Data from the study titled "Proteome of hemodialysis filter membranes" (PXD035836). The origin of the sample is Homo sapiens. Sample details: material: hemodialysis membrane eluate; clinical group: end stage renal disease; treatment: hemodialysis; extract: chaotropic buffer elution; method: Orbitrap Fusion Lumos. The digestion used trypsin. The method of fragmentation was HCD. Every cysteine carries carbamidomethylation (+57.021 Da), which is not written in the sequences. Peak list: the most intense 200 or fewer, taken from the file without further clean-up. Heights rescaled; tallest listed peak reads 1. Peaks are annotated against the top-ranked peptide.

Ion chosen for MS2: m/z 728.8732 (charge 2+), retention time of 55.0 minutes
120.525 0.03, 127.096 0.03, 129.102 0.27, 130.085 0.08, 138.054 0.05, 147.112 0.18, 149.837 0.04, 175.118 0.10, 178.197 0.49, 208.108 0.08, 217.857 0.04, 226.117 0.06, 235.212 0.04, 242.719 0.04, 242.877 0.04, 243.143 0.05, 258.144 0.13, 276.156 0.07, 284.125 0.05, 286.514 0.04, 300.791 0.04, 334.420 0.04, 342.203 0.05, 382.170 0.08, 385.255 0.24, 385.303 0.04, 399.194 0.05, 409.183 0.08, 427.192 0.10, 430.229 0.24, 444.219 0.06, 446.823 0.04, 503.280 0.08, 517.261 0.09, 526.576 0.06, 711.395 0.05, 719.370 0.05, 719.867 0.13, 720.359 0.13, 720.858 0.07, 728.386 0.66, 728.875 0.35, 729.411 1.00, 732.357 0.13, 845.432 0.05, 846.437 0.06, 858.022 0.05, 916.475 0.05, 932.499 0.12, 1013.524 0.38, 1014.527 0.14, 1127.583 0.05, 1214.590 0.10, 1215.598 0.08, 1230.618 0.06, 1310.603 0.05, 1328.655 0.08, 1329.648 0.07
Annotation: 147.112 = y1+; 276.156 = y2+; 503.280 = y4+; 732.357 = y6+; 845.432 = y7+; 916.475 = y8+; 1013.524 = y9+; 1127.583 = y10+; 1214.590 = y11+; 1328.655 = y12+; 243.143 = b2+; 444.219 = b4+; 129.102 = y1-H2O+; 130.085 = y1-NH3+; 258.144 = y2-H2O+; 226.117 = b2-NH3+; 427.192 = b4-NH3+; 719.867 = p-H2O++; 720.359 = p-NH3++; 728.875 = p++; 720.858 = p-NH3++ M+1; 846.437 = y7+ M+1; 1014.527 = y9+ M+1; 1215.598 = y11+ M+1; 1329.648 = y12+ M+1
Peptide: KNSNPALNDNLEK
Assignment confidence: near certain, 99%
Also possible: none
Modified residues: none | Theoretical neutral mass: 1455.7318 Da | Mass error: +0.1 ppm | Share of listed intensity explained: 42% | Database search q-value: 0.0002 | Source protein: Chloride intracellular channel protein 1 (CLIC1, O00299) | Location: 119-131 | Species: Homo sapiens | Observed mass: 1455.732 Da | Order not fixed by the main ion series: N8-D9, N10-L11